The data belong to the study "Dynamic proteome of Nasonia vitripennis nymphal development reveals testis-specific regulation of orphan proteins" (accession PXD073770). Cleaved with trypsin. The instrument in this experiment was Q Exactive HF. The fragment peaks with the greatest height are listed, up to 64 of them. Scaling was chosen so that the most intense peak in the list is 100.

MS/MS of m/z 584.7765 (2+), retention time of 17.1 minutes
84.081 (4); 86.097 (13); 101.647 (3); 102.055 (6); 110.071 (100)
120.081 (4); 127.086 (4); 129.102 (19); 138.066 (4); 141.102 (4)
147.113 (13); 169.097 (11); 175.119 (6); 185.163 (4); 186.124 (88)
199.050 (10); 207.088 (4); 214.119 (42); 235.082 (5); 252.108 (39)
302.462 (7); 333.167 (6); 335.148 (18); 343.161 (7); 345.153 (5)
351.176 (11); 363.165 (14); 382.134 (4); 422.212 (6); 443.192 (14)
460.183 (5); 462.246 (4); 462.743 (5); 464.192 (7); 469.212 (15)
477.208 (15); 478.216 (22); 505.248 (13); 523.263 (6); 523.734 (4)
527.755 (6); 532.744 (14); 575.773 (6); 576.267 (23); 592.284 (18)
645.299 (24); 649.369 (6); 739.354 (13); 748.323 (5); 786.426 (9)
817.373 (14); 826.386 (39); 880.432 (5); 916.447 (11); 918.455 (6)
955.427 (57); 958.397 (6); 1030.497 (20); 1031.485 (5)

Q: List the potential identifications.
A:
1) NVESFKEC[+57.0215]R, confident, 99%

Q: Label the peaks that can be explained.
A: 186.124 (a2), 955.427 (y7), 214.119 (b2), 826.386 (y6), 576.267 (precursor-NH3²⁺), 478.216 (y7²⁺), 335.148 (y2), 592.284 (y4), 469.212 (y7-H2O²⁺), 817.373 (b7-NH3), 739.354 (y5), 343.161 (b3), 464.192 (y3), 527.755 (y8²⁺), 575.773 (precursor-H2O²⁺), 175.119 (y1), 102.055 (E immonium), 84.081 (K-NH3 immonium), 120.081 (F immonium)